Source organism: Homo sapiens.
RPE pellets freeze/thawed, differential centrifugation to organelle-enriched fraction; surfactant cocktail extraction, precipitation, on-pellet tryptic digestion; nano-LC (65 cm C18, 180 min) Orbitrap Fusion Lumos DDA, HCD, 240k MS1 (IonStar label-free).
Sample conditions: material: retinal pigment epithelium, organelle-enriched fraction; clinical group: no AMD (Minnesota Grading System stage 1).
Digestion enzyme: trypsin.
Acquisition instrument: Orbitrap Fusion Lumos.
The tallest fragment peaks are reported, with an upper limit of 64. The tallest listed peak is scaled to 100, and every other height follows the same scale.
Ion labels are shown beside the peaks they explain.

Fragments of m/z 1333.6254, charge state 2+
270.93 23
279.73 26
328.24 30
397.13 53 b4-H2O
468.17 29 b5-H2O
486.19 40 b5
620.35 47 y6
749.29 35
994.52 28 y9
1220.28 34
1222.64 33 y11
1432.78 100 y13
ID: (pyro)-QDSTAPSSTSSSDPILDFNISLAMAK (tentative, 60%)
Observed mass: 2665.236 Da